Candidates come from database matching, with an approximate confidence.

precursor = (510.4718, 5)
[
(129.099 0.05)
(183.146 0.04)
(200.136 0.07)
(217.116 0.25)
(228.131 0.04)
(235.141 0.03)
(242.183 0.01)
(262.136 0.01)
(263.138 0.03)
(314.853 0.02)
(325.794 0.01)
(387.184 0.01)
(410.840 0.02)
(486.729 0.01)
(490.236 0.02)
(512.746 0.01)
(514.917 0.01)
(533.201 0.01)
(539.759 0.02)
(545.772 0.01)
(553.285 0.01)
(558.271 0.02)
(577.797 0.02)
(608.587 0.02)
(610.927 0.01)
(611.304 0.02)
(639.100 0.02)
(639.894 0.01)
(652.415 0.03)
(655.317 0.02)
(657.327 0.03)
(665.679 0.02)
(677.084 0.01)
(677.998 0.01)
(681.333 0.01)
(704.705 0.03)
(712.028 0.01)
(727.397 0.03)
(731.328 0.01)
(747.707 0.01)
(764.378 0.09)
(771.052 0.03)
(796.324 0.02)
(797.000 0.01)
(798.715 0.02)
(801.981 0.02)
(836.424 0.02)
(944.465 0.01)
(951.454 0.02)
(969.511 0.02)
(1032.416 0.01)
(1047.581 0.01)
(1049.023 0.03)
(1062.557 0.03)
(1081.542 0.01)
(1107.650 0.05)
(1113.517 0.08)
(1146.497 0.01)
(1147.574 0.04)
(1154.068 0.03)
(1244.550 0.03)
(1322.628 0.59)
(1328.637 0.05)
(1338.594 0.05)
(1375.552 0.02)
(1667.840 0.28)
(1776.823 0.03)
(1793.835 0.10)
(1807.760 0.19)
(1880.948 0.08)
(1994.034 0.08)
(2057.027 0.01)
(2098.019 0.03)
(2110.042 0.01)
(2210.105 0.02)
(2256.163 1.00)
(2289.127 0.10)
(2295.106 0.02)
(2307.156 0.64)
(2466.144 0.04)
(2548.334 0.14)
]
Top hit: IKPISDDERPEKPVFSTSFLDK [0.60]
Identified fragments: y(2) (262.14), y(8) (944.47), y(18) 2+ (1049.02), y(19) (2210.11), y(20) (2307.16), y(20) 2+ (1154.07), b(2) (242.18), y(20)-H2O (2289.13)

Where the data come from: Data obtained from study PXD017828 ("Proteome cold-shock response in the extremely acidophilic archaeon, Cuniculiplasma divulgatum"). Organism(s): Cuniculiplasma divulgatum. Sample conditions: strain: S5 (JCM 30642T); material: cells; medium: modified DSMZ medium 88. Digestion of the proteins employed trypsin.